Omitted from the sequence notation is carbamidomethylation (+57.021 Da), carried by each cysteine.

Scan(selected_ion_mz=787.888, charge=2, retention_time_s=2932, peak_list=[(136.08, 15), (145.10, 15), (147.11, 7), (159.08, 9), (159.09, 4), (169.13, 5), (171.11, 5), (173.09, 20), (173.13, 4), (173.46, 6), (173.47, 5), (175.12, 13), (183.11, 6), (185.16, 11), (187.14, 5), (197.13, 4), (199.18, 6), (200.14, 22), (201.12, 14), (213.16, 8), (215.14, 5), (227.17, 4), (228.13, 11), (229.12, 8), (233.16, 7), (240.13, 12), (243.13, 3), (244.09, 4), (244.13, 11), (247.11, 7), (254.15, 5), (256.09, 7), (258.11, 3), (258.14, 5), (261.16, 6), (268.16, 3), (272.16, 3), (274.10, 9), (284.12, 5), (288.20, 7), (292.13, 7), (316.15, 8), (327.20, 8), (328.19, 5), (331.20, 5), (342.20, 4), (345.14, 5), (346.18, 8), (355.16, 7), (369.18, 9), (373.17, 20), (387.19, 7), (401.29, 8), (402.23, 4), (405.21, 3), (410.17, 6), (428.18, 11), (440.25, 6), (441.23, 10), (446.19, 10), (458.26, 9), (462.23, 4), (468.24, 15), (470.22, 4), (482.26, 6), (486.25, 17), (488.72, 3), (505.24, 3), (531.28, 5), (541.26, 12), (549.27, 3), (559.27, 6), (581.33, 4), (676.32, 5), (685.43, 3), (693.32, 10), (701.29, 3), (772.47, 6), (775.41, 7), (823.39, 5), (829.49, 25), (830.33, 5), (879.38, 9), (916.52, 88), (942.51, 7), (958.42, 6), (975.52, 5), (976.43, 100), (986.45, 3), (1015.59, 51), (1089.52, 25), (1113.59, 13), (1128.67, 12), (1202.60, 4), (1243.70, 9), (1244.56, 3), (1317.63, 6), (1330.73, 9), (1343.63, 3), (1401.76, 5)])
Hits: {"GTVDILPGESGSWEK": "likely", "GTVDILPADSGSWEK": "long shot"}
Another sequence also explains some of the peaks.
Observed mass: 1573.761 Da
Peak identities (best match): [(147.11, "y1"), (159.08, "b2"), (159.09, "immonium W"), (240.13, "b3-H2O"), (256.09, "int(GES-H2O)"), (258.14, "b3"), (268.16, "int(LPG)"), (274.10, "int(GES)"), (284.12, "int(PGE)"), (316.15, "int(TVD)"), (328.19, "int(VDI)"), (342.20, "int(DIL)"), (355.16, "b4-H2O"), (373.17, "b4"), (428.18, "int(PGESG)"), (458.26, "a5"), (462.23, "y3"), (468.24, "b5-H2O"), (486.25, "b5"), (488.72, "y9++"), (549.27, "y4"), (581.33, "b6-H2O"), (693.32, "y6"), (879.38, "y8"), (958.42, "y9-H2O"), (976.43, "y9"), (1089.52, "y10"), (1202.60, "y11"), (1317.63, "y12")]

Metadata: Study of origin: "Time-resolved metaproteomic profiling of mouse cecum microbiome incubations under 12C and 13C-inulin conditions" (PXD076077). Protein cleavage by trypsin. Setup: Orbitrap Fusion, HCD.